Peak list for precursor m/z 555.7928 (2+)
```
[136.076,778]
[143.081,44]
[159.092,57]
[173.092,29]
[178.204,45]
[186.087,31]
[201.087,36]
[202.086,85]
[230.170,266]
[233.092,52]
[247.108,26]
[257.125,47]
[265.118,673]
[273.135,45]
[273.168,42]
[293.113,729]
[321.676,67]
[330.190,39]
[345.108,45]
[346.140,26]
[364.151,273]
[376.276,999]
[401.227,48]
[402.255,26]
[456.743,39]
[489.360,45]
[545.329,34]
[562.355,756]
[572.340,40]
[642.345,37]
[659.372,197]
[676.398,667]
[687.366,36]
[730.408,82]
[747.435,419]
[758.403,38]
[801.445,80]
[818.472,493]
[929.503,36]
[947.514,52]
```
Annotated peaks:
136.076,immonium Y
143.081,internal AA
159.092,immonium W
173.092,internal EA-CO
186.087,internal AN
201.087,internal EA
230.170,tag ion
257.125,internal AAN
265.118,a2
293.113,b2
346.140,b3-H2O
364.151,b3
376.276,y1
401.227,y5-NH3²⁺
545.329,y2-NH3
562.355,y2
659.372,y3-NH3
676.398,y3
730.408,y4-NH3
747.435,y4
801.445,y5-NH3
818.472,y5
929.503,y6-H2O
947.514,y6
Assignment: YEAANWK[TMT6plex] (0.99)
Calculated mass: 1109.5708 Da
Precursor mass error: +0.2 ppm
Intensity explained: 91%
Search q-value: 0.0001
Protein match: Proteasome subunit alpha type-6 (Psma6, Q9QUM9)
Position in protein: 96-102
Species: Mus musculus
Measured neutral mass: 1109.571 Da
Order not fixed by the main ion series: none

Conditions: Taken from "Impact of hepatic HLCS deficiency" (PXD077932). The origin of the sample is Mus musculus. Sample details: run type: fraction series; material: liver; genotype: Hlcs floxed; time: 24 h fasted; tmt mix: eGFP-injected control and iCre-injected Hlcs liver knockout; fraction: 19. The sample was digested using trypsin. Peptides were fragmented with HCD and the spectra were recorded on Orbitrap Fusion Lumos.